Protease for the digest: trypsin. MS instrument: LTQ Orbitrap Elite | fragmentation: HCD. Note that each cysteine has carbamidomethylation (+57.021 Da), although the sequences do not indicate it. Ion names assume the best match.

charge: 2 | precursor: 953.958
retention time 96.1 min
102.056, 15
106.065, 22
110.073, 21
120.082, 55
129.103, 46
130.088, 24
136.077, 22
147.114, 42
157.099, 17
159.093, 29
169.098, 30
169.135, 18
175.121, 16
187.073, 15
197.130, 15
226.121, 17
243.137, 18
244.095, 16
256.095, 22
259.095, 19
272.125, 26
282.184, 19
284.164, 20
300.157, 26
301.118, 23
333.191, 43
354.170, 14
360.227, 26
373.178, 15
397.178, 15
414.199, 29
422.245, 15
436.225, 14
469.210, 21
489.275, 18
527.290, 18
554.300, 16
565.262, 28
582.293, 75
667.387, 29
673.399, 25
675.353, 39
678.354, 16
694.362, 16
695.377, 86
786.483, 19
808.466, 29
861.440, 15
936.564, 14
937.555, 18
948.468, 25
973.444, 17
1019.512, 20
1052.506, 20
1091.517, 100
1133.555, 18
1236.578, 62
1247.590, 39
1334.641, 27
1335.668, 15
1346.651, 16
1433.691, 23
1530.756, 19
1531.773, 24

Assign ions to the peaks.
| m/z | ion |
|---|---|
| 147.114 | y1 |
| 360.227 | y3 |
| 489.275 | y4 |
| 675.353 | y5 |
| 861.440 | y6 |
| 948.468 | y7 |
| 1019.512 | y8 |
| 1133.555 | y9 |
| 1247.590 | y10 |
| 1346.651 | y11 |
| 1433.691 | y12 |
| 157.099 | b2 |
| 272.125 | b3 |
| 373.178 | b4 |
| 130.088 | y1-NH3 |
| 129.103 | a2 |
| 102.056 | E immonium |
| 159.093 | W immonium |

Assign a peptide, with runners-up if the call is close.
VGDTTSVNNASWWENVK
How sure: 99%
Other possibilities: none in contention

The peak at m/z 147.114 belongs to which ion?
The ion at m/z 147.114 is y1, corresponding to the last residue (K), charge 1+.

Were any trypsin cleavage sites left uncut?
Zero.